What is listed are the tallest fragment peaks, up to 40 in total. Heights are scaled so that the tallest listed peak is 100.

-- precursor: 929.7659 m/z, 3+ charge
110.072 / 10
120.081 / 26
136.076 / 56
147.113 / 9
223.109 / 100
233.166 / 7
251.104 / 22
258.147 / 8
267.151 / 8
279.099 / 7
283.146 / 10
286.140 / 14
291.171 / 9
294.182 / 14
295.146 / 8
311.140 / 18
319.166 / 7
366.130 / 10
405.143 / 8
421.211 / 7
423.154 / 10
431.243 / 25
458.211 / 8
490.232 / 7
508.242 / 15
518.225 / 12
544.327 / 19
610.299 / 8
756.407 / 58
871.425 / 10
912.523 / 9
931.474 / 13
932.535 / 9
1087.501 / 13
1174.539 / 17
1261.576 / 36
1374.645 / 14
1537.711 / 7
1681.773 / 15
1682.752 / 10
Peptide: SYDGLYFFLGSYLSSSEDPDIHFK
Conf.: 99%
Modified residues: none | Elemental formula: C131H179N27O41 | Monoisotopic mass: 2786.2752 Da | Precursor mass error: +0.2 ppm | Share of listed intensity explained: 89%
Peak annotations:
m/z 110.072: imm. H
m/z 120.081: imm. F
m/z 136.076: imm. Y
m/z 147.113: y1
m/z 223.109: a2
m/z 251.104: b2
m/z 258.147: int LGS
m/z 267.151: int FF-CO
m/z 279.099: int YD
m/z 283.146: int YF-CO
m/z 286.140: int DGL
m/z 294.182: y2
m/z 295.146: int FF
m/z 311.140: int YF
m/z 366.130: b3
m/z 405.143: b4-H2O
m/z 421.211: int LGSY
m/z 423.154: b4
m/z 431.243: y3
m/z 458.211: int YFF
m/z 518.225: b5-H2O
m/z 544.327: y4
m/z 610.299: int PDIHF
m/z 756.407: y6
m/z 871.425: y7
m/z 1087.501: y9
m/z 1174.539: y10
m/z 1261.576: y11
m/z 1374.645: y12
m/z 1537.711: y13
m/z 1681.773: y15
m/z 1682.752: b15-H2O

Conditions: Enzyme used for proteolysis: trypsin. The technique used to fragment the peptides was HCD.